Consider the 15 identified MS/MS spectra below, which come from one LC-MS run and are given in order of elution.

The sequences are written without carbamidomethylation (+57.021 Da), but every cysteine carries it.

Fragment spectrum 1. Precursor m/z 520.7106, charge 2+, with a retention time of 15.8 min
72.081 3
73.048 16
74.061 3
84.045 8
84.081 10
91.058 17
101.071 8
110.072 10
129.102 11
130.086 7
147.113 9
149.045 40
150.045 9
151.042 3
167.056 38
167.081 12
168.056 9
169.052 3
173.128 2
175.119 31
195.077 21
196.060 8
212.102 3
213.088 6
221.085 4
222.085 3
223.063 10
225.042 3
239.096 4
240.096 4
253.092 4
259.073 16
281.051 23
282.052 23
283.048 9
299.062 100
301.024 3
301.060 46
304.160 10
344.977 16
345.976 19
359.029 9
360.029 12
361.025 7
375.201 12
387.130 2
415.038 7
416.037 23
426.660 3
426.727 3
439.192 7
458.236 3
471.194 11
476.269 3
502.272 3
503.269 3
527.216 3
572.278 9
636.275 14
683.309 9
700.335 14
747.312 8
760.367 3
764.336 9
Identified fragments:
175.12: y1
304.16: y2
375.20: y3
636.28: y5
764.34: y6
458.24: y4-CH4SO
572.28: y5-CH4SO
700.34: y6-CH4SO
747.31: y6-NH3
213.09: b2-CH4SO
259.07: b2-H2O
387.13: b3-H2O
84.05: immonium E-H2O
101.07: immonium Q
Call: EM(ox)QNM(ox)AER, probability 90%

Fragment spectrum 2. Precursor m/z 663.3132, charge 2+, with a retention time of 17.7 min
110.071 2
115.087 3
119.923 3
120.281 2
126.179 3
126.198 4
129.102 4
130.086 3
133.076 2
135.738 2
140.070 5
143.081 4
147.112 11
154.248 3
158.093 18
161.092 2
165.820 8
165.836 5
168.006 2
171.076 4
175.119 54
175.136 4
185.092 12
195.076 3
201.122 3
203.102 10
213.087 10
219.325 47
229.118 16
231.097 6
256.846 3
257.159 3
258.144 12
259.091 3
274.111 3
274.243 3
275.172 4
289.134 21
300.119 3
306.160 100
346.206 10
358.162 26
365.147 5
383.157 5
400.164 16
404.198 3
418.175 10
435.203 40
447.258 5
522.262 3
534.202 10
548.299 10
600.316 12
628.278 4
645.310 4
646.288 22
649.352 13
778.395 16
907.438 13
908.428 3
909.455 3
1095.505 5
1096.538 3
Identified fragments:
147.11: y1
275.17: y2
346.21: y3
447.26: y4
548.30: y5
649.35: y6
778.40: y7
907.44: y8
1095.51: y10
231.10: b2
129.10: y1-H2O
130.09: y1-NH3
257.16: y2-H2O
258.14: y2-NH3
213.09: b2-H2O
300.12: b3-H2O
203.10: a2
Call: ETSTEETTTAQK, probability 90%

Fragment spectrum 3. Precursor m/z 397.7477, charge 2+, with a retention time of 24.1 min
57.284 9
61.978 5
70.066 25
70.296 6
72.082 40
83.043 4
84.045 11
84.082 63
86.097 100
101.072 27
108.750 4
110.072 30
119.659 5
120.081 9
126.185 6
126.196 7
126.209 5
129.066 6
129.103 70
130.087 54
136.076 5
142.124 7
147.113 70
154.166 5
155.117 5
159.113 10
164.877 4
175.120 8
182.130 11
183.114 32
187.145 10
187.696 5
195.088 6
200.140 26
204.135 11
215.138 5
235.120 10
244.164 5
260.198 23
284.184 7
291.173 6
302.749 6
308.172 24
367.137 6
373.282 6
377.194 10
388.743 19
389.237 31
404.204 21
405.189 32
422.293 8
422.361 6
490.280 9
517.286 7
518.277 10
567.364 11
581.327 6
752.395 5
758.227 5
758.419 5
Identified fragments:
147.11: y1
260.20: y2
373.28: y3
567.36: y5
284.18: y5++
129.10: y1-H2O
130.09: y1-NH3
404.20: b4-H2O
405.19: b4-NH3
517.29: b5-H2O
518.28: b5-NH3
101.07: a1
200.14: a2
388.74: parent-H2O++
389.24: parent-NH3++
195.09: int GH
308.17: int GHI
72.08: immonium V
84.05: immonium Q-NH3
84.08: immonium K-NH3
86.10: immonium L/I
110.07: immonium H
Call: QVGHILK, probability 90%

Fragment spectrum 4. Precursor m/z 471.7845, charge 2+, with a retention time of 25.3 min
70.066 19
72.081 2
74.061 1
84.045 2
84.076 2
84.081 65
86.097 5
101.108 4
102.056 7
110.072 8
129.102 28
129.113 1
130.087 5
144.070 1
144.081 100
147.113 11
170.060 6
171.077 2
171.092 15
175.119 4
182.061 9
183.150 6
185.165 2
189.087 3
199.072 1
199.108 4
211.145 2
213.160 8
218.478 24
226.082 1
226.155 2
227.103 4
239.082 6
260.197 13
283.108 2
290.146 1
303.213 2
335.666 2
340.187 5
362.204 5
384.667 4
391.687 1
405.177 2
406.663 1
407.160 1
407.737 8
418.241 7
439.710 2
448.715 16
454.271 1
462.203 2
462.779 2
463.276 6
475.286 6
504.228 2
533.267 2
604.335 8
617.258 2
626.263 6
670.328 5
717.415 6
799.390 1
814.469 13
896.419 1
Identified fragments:
147.11: y1
362.20: y4
475.29: y5
604.34: y6
717.42: y7
814.47: y8
407.74: y8++
226.16: b2
129.10: y1-H2O
130.09: y1-NH3
101.11: a1
462.78: parent-H2O++
463.28: parent-NH3++
340.19: int PIE
70.07: immonium P
74.06: immonium T
84.05: immonium E-H2O
84.08: immonium K-NH3
86.10: immonium L/I
102.06: immonium E
Call: KPIEIGGTK, probability 99%

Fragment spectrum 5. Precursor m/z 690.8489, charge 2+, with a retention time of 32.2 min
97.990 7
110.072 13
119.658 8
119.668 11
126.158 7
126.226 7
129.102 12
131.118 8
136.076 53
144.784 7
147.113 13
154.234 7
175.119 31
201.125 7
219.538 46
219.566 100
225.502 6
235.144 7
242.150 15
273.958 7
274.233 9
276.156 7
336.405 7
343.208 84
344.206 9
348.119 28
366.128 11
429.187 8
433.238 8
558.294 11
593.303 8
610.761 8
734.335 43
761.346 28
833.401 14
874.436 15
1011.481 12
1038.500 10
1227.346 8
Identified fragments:
175.12: y1
343.21: y3
761.35: y7
874.44: y8
1011.48: y9
242.15: b2
1038.50: b9
110.07: immonium H
Call: IQQHLSSEDPAR, probability 99%

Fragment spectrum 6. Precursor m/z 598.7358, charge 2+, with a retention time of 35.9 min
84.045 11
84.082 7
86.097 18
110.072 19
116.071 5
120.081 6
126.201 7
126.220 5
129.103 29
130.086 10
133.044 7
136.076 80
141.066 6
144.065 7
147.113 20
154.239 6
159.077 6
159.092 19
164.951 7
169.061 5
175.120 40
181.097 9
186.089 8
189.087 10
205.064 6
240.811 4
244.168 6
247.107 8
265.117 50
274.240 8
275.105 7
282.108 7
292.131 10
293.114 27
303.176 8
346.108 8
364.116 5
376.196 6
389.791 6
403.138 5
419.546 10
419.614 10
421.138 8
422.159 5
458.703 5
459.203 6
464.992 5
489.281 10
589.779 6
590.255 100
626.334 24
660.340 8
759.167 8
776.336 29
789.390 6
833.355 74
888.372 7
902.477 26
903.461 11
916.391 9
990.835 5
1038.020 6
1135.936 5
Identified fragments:
175.12: y1
590.26: y5
776.34: y6
833.36: y7
364.12: b3
421.14: b4
916.39: y8-CH4SO
346.11: b3-H2O
189.09: a2
84.05: immonium E-H2O
159.09: immonium W
Call: DTM(ox)GWGENDR, probability 90%

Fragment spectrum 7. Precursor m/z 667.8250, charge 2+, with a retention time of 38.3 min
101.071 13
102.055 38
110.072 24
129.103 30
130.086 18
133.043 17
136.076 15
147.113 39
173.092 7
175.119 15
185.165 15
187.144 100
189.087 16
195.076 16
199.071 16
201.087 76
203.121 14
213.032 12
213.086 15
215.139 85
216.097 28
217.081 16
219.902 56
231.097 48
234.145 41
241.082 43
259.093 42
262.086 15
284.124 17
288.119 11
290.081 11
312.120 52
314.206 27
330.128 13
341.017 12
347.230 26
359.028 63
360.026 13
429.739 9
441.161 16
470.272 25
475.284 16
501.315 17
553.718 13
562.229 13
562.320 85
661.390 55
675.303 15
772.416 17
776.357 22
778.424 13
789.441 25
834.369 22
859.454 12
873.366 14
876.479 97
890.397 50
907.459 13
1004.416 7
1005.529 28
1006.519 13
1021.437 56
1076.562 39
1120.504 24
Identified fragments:
175.12: y1
675.30: y5
776.36: y6
890.40: y7
1021.44: y8
1120.50: y9
215.14: b2
314.21: b3
873.37: y7-NH3
1004.42: y8-NH3
187.14: a2
101.07: immonium Q
102.06: immonium E
Call: TLVMNTEENQR, probability 99%

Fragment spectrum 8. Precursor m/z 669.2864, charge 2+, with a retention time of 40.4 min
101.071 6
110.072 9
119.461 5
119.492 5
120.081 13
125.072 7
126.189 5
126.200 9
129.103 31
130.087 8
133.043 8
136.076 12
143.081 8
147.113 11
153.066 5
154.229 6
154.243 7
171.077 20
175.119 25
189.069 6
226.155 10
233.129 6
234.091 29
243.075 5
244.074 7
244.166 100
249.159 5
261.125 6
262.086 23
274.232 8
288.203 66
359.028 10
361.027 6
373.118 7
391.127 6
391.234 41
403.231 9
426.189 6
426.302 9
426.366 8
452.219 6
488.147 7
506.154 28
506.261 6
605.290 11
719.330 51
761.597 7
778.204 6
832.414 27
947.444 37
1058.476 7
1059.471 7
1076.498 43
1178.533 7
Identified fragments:
175.12: y1
288.20: y2
403.23: y3
605.29: y5
719.33: y6
832.41: y7
947.44: y8
1076.50: y9
262.09: b2
391.13: b3
506.15: b4
1058.48: y9-H2O
1059.47: y9-NH3
244.07: b2-H2O
373.12: b3-H2O
488.15: b4-H2O
133.04: a1
234.09: a2
Call: CTEDINSDDLR, probability 99%

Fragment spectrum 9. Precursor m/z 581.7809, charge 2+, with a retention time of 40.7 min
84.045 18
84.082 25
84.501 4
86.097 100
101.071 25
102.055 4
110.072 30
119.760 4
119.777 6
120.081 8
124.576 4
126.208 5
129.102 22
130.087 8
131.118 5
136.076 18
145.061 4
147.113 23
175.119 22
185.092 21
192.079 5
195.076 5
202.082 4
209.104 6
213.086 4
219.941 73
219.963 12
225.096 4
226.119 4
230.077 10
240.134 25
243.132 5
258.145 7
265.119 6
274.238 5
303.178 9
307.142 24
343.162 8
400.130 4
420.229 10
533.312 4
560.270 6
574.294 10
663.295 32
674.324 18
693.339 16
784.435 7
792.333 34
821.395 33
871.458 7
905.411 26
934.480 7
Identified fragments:
175.12: y1
303.18: y2
663.30: y5
792.33: y6
905.41: y7
145.06: b2
258.15: b3
240.13: b3-H2O
84.05: immonium E-H2O
86.10: immonium L/I
101.07: immonium Q
102.06: immonium E
Call: GSILEACEQR, probability 99%

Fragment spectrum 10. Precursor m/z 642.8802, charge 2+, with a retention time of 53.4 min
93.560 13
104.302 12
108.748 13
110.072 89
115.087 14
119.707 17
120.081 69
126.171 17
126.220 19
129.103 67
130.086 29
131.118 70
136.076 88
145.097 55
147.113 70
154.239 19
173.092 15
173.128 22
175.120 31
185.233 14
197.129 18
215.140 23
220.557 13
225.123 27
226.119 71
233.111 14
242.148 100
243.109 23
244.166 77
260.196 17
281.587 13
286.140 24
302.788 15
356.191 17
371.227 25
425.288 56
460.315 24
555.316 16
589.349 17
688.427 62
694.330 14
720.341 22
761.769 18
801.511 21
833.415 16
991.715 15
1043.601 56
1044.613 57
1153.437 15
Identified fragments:
147.11: y1
460.32: y4
589.35: y5
688.43: y6
801.51: y7
1043.60: y9
242.15: b2
356.19: b3
129.10: y1-H2O
130.09: y1-NH3
225.12: b2-NH3
1044.61: y9 isotope
Call: LQNQIVELTVK, probability 99%

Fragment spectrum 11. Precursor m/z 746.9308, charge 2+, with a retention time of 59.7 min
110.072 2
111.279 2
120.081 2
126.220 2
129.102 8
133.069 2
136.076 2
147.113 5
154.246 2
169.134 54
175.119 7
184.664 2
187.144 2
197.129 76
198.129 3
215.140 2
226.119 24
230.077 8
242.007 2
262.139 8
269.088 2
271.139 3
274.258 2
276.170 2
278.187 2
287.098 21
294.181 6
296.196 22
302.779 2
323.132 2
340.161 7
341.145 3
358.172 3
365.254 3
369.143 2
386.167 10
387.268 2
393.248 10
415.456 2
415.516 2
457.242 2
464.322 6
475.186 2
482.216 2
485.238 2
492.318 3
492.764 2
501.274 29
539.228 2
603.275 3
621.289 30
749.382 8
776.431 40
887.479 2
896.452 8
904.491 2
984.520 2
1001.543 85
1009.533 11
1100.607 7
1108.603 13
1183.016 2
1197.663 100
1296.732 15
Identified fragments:
175.12: y1
387.27: y3
776.43: y6
904.49: y7
1001.54: y8
501.27: y8++
1100.61: y9
1197.66: y10
1296.73: y11
197.13: b2
296.20: b3
393.25: b4
492.32: b5
984.52: y8-NH3
492.76: y8-NH3++
278.19: b3-H2O
169.13: a2
365.25: a4
464.32: a5
226.12: int PQ
294.18: int PVP
136.08: immonium Y
Call: VPVPVPQPYEVIR, probability 99%
Likely co-fragmented peptide: DNGVVLFKPFDDK [z=2] - y1 147.11, b2 230.08, y2 262.14, b3 287.10, b4 386.17, b5 485.24, y5 621.29, y6 749.38, y7 896.45, y8 1009.53, y9 1108.60

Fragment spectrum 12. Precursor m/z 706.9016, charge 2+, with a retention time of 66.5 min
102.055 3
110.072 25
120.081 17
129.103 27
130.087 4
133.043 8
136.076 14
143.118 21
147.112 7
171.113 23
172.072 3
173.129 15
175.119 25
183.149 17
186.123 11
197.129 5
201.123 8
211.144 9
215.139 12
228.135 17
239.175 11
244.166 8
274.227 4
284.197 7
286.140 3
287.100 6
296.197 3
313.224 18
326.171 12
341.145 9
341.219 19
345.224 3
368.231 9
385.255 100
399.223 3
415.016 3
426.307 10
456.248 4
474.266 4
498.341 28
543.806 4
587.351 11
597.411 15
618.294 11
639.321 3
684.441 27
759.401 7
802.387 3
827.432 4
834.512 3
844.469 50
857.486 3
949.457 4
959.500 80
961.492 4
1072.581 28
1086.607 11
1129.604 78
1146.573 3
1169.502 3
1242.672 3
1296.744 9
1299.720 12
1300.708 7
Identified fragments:
175.12: y1
385.26: y3
498.34: y4
597.41: y5
684.44: y6
844.47: y7
959.50: y8
1072.58: y9
1129.60: y10
1299.72: y12
171.11: b2
284.20: b3
341.22: b4
368.23: y3-NH3
143.12: a2
313.22: a4
183.15: int IP-CO
211.14: int IP
228.14: int GIG
286.14: int GLD
399.22: int IGLD
133.04: immonium C(cam)
Call: IGIGLDCSVIPLR, probability 99%

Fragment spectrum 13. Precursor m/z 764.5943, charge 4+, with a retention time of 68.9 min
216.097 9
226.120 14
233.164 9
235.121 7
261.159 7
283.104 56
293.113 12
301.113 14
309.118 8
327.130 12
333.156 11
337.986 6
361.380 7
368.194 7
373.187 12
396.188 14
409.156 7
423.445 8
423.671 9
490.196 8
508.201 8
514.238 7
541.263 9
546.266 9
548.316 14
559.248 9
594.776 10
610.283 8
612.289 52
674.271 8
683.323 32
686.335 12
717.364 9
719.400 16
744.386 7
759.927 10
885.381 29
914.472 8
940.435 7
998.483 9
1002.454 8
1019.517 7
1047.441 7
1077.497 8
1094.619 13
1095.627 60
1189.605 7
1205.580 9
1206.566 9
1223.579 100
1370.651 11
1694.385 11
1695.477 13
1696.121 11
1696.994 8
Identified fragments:
546.27: y4
683.32: y5
885.38: y7
1223.58: y10
612.29: y10++
1370.65: y11
301.11: b3
333.16: y5-H2O++
1205.58: y10-H2O
1206.57: y10-NH3
283.10: b3-H2O
396.19: b4-H2O
559.25: b5-H2O
674.27: b6-H2O
216.10: int NT
226.12: int PQ
293.11: int YE
373.19: int FPQ
409.16: int NMY
508.20: int YENT
541.26: int PQISD
Call: EGNLYDIQNMYENTFPQISDHHFDK, probability 90%

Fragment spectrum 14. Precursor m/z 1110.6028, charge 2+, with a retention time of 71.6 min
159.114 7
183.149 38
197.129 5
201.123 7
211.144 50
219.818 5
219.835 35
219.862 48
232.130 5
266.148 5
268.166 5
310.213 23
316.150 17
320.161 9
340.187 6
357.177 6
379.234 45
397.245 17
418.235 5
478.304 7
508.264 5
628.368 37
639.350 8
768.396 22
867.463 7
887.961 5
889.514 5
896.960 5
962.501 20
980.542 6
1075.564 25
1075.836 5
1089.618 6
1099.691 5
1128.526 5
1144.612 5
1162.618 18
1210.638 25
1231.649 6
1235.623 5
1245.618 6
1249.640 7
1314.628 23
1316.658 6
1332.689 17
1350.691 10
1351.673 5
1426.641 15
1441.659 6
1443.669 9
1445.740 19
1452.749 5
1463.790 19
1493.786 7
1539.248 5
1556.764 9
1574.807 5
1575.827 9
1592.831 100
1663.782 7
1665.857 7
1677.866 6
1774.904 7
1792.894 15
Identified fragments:
232.13: y2
418.24: y4
628.37: y6
357.18: b3
962.50: b8
1162.62: b10
1249.64: b11
1350.69: b12
1463.79: b13
1592.83: b14
1144.61: b10-H2O
1231.65: b11-H2O
1332.69: b12-H2O
1574.81: b14-H2O
1575.83: b14-NH3
201.12: a2
310.21: int PLV
340.19: int LEP
397.25: int PLVS
Call: EVQQQLVHLSSTLEPLVSVN, probability 90%

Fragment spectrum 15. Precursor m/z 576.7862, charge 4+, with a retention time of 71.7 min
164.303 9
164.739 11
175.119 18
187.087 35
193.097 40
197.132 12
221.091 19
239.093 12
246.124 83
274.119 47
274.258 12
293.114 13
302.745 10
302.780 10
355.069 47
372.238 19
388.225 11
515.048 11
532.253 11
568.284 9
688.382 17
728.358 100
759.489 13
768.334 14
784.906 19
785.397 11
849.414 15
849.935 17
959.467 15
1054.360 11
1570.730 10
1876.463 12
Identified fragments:
175.12: y1
688.38: y5
728.36: y11++
784.91: y12++
959.47: y15++
274.12: b2
849.41: b7
785.40: y6-H2O
246.12: a2
193.10: int GY-CO
221.09: int GY
293.11: int YE
Call: SWLGYELPFDRHDWIVDR, probability 90%

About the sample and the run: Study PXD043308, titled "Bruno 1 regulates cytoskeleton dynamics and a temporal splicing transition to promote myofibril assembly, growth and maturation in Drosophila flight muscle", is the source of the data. In terms of species, the sample is from Drosophila melanogaster. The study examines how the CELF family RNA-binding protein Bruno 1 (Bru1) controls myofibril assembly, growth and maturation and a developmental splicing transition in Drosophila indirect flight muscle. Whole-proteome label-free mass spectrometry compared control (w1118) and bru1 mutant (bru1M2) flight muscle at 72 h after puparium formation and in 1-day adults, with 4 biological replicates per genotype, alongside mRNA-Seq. Sample details: material: flight muscle. The peptides come from proteins digested with trypsin. The peptide ions were fragmented by HCD; the mass spectrometer was Q Exactive HF.